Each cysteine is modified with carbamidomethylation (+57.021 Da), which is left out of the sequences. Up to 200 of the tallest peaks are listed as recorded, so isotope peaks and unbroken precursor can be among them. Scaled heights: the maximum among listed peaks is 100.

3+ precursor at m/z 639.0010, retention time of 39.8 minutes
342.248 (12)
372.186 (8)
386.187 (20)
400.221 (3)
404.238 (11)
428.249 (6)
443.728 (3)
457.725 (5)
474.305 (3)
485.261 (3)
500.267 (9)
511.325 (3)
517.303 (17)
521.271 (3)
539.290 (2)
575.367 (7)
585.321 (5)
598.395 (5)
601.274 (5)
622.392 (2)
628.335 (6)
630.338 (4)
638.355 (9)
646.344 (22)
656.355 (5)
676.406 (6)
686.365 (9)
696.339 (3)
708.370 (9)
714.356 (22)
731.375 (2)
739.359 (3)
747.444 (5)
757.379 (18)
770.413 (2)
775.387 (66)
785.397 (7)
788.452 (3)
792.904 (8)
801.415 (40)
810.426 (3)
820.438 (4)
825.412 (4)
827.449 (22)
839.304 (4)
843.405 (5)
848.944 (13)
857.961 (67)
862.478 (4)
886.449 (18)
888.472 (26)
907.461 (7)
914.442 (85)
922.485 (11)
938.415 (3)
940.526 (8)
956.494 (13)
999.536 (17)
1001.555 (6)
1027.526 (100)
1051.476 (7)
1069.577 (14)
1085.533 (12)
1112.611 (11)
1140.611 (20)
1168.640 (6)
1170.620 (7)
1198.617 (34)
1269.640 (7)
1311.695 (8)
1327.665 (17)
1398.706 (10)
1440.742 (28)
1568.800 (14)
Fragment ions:
517.303	y4+
646.344	y5+
775.387	y6+
888.472	y7+
1001.555	y8+
708.370	y11++
801.415	y12++
857.961	y13++
922.485	y14++
656.355	b5+
785.397	b6+
914.442	b7+
457.725	b7++
1027.526	b8+
1140.611	b9+
1398.706	b11+
628.335	y5-H2O+
757.379	y6-H2O+
792.904	y12-NH3++
848.944	y13-H2O++
886.449	a7+
999.536	a8+
1112.611	a9+
485.261	int EELI
585.321	int ELWR
601.274	int WREE
Peptide: AELWREELIEEIEQK [secure, 99%]
Calculated mass: 1913.9735 Da; Precursor error: +4.0 ppm; Bonds covered: 11 of 14; Observed mass: 1913.981 Da; Stretches of unproven order: I12-K15

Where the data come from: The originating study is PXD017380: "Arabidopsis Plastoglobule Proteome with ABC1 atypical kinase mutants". Sampled organism(s): Arabidopsis thaliana. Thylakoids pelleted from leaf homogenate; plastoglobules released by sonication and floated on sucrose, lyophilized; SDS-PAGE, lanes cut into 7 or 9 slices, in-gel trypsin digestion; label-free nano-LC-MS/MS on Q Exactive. Sample conditions: strain: Col-0; time: 2.5 weeks growth; medium: soil, 16 hour photoperiod. Digest: trypsin. Instrument used: Q Exactive.